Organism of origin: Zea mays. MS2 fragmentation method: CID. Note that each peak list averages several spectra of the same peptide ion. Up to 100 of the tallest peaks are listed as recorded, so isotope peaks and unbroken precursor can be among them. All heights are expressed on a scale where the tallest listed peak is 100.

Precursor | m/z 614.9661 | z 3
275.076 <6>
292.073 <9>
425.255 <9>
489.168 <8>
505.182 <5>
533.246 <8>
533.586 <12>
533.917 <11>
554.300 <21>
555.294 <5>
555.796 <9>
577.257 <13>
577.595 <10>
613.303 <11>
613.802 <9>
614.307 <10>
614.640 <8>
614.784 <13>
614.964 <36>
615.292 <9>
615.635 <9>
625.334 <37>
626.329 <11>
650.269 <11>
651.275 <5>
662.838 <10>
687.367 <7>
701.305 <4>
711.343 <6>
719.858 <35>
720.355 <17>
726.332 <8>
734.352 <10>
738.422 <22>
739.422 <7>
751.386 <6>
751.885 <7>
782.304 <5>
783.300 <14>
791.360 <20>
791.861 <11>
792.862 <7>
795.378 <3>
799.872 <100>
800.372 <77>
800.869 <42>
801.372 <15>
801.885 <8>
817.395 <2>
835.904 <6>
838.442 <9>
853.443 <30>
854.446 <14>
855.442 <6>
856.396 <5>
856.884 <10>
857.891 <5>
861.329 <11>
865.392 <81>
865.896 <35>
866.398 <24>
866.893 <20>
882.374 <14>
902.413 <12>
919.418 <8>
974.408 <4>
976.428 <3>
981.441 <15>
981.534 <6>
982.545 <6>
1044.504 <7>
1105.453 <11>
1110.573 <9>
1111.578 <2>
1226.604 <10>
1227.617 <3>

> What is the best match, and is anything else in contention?
IMC(cam)NVDEKDIAEHLR - 0.99

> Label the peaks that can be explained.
[(425.255, "y3 +HLR"), (554.300, "y4 +E"), (625.334, "y5 +A"), (738.422, "y6 +I"), (853.443, "y7 +D"), (981.534, "y8 +K"), (1110.573, "y9 +E"), (555.796, "y9++"), (613.303, "y10++ +D"), (662.838, "y11++ +V"), (719.858, "y12++ +N"), (799.872, "y13++ +C(cam)"), (533.586, "y13+++"), (865.392, "y14++ +M"), (577.257, "y14+++"), (1105.453, "b9"), (711.343, "y12-NH3++"), (791.360, "y13-NH3++"), (856.884, "y14-NH3++"), (614.964, "parent+++"), (275.076, "int C(cam)N"), (292.073, "int MC(cam)"), (489.168, "int C(cam)NVD"), (505.182, "int MC(cam)NV"), (533.917, "y13+++ 13C"), (555.294, "y4 13C"), (577.595, "y14+++ 13C"), (613.802, "y10++ 13C"), (614.307, "y10++ 13C2"), (615.292, "parent+++ 13C"), (615.635, "parent+++ 13C2"), (626.329, "y5 13C"), (720.355, "y12++ 13C"), (739.422, "y6 13C"), (791.861, "y13-NH3++ 13C"), (800.372, "y13++ 13C"), (800.869, "y13++ 13C2"), (801.372, "y13++ 13C3"), (854.446, "y7 13C"), (855.442, "y7 13C2"), (865.896, "y14++ 13C"), (866.398, "y14++ 13C2"), (866.893, "y14++ 13C3"), (982.545, "y8 13C"), (1111.578, "y9 13C")]